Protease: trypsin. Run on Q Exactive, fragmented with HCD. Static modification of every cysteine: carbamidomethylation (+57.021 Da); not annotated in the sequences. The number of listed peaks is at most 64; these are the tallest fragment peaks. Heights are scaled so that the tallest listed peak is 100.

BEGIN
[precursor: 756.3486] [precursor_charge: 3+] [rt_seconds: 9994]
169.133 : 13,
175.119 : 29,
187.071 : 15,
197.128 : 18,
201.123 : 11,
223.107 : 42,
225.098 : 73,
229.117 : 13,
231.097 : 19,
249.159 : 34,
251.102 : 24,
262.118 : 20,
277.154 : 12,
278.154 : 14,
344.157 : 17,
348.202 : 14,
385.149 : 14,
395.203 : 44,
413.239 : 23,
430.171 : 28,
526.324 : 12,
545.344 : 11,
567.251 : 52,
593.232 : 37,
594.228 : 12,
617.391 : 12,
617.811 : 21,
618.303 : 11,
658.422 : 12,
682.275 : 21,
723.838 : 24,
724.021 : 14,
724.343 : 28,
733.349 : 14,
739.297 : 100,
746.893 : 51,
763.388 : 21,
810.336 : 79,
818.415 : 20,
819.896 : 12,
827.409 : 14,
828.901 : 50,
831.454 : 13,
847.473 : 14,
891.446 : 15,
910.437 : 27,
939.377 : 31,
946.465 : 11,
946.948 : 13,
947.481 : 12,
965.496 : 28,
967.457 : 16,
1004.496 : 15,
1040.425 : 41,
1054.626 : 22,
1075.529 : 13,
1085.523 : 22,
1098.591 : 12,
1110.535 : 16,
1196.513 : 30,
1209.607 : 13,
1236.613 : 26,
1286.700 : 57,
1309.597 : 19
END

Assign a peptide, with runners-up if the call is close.
EGFNYPLHLGVTEAGDGDYGR, confident

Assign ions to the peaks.
739.30 -> y7 | 810.34 -> y8 | 567.25 -> y5 | 828.90 -> y16^2+ | 395.20 -> y3 | 1040.43 -> y10 | 593.23 -> b5-H2O | 939.38 -> y9 | 1196.51 -> y12 | 175.12 -> y1 | 724.34 -> y14^2+ isotope | 430.17 -> b4-H2O | 910.44 -> y17^2+ | 723.84 -> y14^2+ | 682.28 -> y6 | 262.12 -> int(FN) | 231.10 -> int(TE) | 1309.60 -> y13 | 1110.54 -> b10-H2O | 967.46 -> y18^2+ | 187.07 -> b2 | 348.20 -> int(PLH) | 1209.61 -> b11-H2O | 819.90 -> y16-H2O^2+ | 201.12 -> int(VT)